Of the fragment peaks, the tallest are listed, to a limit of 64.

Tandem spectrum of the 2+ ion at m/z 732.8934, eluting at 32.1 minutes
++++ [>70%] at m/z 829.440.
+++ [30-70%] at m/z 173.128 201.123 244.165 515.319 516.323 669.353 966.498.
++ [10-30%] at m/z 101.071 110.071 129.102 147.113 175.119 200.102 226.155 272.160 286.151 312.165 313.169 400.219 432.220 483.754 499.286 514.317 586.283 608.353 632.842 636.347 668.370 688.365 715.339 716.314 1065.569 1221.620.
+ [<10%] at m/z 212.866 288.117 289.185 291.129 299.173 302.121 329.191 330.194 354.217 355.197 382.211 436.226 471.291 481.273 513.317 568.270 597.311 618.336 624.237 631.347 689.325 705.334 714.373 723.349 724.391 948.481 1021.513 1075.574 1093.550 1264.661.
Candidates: {"TVAQVHPTSATQPK": "99%"}
Formula: C63H105N19O21; Theoretical neutral mass: 1463.7732 Da; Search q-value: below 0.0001; From protein: A-kinase anchor protein 1, mitochondrial (Akap1, O08715); Species: Mus musculus; Neutral mass: 1463.772 Da; Order taken from the database: T1-V2, P7-T8, S9-Q12
Peak assignments:
147.113	y1
244.165	y2
631.347	y6
829.440	y8
966.498	y9
483.754	y9^2
1065.569	y10
597.311	y11^2
1264.661	y12
632.842	y12^2
201.123	b2
272.160	b3
400.219	b4
499.286	b5
636.347	b6
1221.620	b12
129.102	y1-H2O
226.155	y2-H2O
355.197	y3-NH3
714.373	y7-H2O
948.481	y9-H2O
382.211	b4-H2O
481.273	b5-H2O
618.336	b6-H2O
173.128	a2
471.291	a5
608.353	a6
200.102	int. AQ
299.173	int. VAQ
436.226	int. AQVH
586.283	int. PTSATQ
101.071	Imm-Q
110.071	Imm-H

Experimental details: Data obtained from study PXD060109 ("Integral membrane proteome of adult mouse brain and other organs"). Organism: Mus musculus. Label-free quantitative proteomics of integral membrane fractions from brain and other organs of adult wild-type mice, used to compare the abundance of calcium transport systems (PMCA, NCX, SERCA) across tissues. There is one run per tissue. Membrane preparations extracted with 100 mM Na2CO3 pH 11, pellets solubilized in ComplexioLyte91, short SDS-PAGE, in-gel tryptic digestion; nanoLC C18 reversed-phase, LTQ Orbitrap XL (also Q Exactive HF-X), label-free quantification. The sample: genotype: wild type; material: heart; extract: integral membrane fraction (carbonate-extracted); time: adult. The digestion used trypsin.